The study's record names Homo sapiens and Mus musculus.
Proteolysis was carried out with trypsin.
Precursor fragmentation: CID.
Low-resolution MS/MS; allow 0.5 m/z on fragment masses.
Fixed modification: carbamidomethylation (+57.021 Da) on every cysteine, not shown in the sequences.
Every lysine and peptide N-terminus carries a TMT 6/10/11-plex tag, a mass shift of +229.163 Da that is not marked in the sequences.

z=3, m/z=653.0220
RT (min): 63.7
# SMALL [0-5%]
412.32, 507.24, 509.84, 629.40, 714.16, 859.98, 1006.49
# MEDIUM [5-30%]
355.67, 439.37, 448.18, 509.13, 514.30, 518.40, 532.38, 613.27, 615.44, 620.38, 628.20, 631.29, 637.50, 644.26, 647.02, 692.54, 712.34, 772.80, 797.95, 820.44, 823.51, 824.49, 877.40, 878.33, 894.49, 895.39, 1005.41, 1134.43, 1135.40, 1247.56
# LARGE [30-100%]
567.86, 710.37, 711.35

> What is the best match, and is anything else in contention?
  NYLAEGWALPVTHTR, 99%

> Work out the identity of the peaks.
355.67 y6(2+) | 412.32 y7(2+) | 507.24 b2 | 514.30 y4 | 532.38 b7(2+) | 567.86 b8(2+) | 613.27 y5 | 615.44 b9-H2O(2+) | 620.38 b3 | 647.02 parent-H2O(3+) | 710.37 y6 | 711.35 y6 13C | 772.80 b12(2+) | 820.44 b5 | 823.51 y7 | 824.49 y7 13C | 877.40 b6 | 878.33 b6 13C | 894.49 y8 | 1134.43 b8 | 1247.56 b9

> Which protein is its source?
Trafficking protein particle complex subunit 10 (Trappc10, Q3TLI0, Mus musculus), residues 508 to 522.